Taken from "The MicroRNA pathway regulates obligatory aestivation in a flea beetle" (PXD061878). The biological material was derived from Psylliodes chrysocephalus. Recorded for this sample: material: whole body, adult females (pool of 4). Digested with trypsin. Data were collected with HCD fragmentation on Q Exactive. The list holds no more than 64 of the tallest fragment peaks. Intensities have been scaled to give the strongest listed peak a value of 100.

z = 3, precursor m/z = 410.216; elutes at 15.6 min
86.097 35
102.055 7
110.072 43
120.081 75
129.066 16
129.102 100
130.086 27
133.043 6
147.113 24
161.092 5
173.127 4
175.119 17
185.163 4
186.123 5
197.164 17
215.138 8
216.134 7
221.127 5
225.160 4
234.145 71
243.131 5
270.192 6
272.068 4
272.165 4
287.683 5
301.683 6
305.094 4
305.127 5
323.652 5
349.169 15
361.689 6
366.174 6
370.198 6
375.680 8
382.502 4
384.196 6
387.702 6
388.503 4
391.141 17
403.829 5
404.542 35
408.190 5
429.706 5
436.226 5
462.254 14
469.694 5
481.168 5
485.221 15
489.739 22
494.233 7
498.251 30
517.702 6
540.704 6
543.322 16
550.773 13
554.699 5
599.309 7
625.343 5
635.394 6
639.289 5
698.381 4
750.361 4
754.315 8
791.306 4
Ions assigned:
147.113 y1
234.145 y2
349.169 y3
462.254 y4
599.309 y5
698.381 y6
429.706 y7++
494.233 y8++
550.773 y9++
384.196 b6++
498.251 b8++
129.102 y1-H2O
130.086 y1-NH3
216.134 y2-H2O
485.221 y8-H2O++
225.160 b2-NH3
750.361 b6-NH3
375.680 b6-NH3++
489.739 b8-NH3++
404.542 parent-NH3+++
215.138 internal IE-CO
243.131 internal IE
366.174 internal HID
86.097 imm L/I
102.055 imm E
110.072 imm H
133.043 imm C(cam)
Possible peptides:
* KIEC[Carbamidomethyl]VHIDSK, 99%
Mods: carbamidomethylation on C4 | Molecular formula: C52H89N15O17S | Intensity explained: 63% | Bonds covered: 9 of 9 | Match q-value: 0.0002 | Organism: Psylliodes chrysocephalus | Precursor neutral mass: 1227.626 Da